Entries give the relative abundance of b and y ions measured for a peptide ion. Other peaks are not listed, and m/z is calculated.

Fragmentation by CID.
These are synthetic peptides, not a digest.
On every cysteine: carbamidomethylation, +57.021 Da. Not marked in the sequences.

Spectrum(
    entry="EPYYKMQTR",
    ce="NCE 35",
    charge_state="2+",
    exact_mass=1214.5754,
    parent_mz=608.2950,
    data={175.119: (20, "y1"), 227.103: (10, "b2"), 276.167: (30, "y2"), 332.184: (20, "y5++"), 341.166: (20, "b5++"), 390.166: (10, "b3"), 404.225: (80, "y3"), 413.716: (70, "y6++"), 470.715: (20, "b7++"), 495.247: (420, "y7++"), 521.239: (20, "b8++"), 535.266: (340, "y4"), 543.774: (999, "y8++"), 553.229: (40, "b4"), 663.361: (160, "y5"), 681.324: (20, "b5"), 812.365: (30, "b6"), 826.424: (100, "y6"), 940.423: (10, "b7"), 989.487: (50, "y7"), 1041.471: (70, "b8")}
)

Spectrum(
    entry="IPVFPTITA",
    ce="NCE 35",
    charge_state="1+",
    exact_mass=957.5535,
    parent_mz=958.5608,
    data={310.213: (20, "b3"), 457.281: (150, "b4"), 502.287: (679, "y5"), 554.334: (70, "b5"), 649.356: (509, "y6"), 655.381: (420, "b6"), 768.465: (999, "b7"), 845.477: (150, "y8"), 869.513: (180, "b8")}
)

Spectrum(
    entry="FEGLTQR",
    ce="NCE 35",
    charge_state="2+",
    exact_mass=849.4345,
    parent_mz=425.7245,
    data={175.119: (20, "y1"), 277.118: (490, "b2"), 303.178: (30, "y2"), 334.140: (100, "b3"), 404.225: (230, "y3"), 447.224: (50, "b4"), 517.309: (40, "y4"), 574.331: (999, "y5"), 703.373: (50, "y6")}
)